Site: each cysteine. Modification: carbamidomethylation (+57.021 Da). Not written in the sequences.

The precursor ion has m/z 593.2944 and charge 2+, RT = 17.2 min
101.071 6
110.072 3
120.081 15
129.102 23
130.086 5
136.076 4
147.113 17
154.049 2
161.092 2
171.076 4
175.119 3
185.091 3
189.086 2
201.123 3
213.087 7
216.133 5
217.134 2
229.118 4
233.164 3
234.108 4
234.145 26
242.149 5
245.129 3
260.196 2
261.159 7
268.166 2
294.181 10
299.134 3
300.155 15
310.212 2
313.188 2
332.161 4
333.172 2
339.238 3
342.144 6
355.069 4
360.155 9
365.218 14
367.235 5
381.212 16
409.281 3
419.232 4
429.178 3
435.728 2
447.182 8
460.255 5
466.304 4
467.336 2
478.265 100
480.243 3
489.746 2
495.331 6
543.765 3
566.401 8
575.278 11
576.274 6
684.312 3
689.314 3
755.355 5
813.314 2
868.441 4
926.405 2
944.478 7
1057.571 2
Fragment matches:
147.113,y1 +K
260.196,y2 +I
435.728,y7²⁺
543.765,y9²⁺ +SE
813.314,b7
926.405,b8 +I
129.102,y1-H2O
130.086,y1-NH3
110.072,H immonium
Best match: VSEHMDNIIK
Est. probability: 0.90
Mods: none; Chemical formula: C50H84N14O17S; Cleavages seen: 5 of 9; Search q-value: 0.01; Neutral mass: 1184.574 Da

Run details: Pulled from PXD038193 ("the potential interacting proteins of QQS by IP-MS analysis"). Sample source (organism): Arabidopsis thaliana. Sample conditions: material: anthers; time: flower stage 12-15; genotype: QQS overexpression (35S:QQS-GFP); extract: anti-GFP immunoprecipitation. Proteins were proteolysed with trypsin. Measured on LTQ (HCD).